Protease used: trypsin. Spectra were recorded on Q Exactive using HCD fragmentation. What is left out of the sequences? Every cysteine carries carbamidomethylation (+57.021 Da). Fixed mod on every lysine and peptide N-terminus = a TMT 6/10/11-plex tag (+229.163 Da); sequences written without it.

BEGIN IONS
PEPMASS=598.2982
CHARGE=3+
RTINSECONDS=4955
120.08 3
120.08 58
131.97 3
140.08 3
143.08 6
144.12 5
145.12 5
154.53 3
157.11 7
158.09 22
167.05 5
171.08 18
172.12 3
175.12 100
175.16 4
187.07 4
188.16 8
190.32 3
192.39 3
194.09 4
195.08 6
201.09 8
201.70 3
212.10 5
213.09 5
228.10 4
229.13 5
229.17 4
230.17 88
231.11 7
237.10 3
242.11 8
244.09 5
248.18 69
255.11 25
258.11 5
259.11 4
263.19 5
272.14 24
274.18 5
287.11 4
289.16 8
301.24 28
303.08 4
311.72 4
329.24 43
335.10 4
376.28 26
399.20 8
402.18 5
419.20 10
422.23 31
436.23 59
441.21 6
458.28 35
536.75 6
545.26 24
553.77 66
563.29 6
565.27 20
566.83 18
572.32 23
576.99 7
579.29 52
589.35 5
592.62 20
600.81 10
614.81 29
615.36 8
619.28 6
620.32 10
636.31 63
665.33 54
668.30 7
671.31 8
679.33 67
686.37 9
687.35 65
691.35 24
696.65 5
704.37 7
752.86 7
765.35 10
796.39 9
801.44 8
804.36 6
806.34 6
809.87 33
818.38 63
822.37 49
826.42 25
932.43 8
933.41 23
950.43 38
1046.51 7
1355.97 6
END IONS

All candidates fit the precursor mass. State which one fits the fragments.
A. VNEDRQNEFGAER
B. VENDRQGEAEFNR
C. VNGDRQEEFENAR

B, peptide VENDRQGEAEFNR. Matched b and y ion counts: 10 for A, 19 for B and 6 for C.

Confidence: 0.99
What each peak is: 120.08 F immonium; 157.11 y1-H2O; 158.09 y1-NH3; 175.12 y1; 187.07 int GE; 201.09 int EA; 230.17 whole tag; 244.09 int EN; 258.11 int GEA; 272.14 y2-NH3; 289.16 y2; 301.24 a1; 329.24 b1; 419.20 y3-NH3; 422.23 b5^2+; 436.23 y3; 458.28 b2; 545.26 y9-NH3^2+; 553.77 y9^2+; 565.27 y4; 572.32 b3; 579.29 b8^2+; 592.62 parent-NH3^3+; 614.81 b9^2+; 619.28 y5-NH3; 636.31 y5; 668.30 y11^2+; 679.33 b10^2+; 687.35 b4; 752.86 b11^2+; 765.35 y6; 804.36 y7-H2O; 822.37 y7; 826.42 b5-NH3; 933.41 y8-NH3; 950.43 y8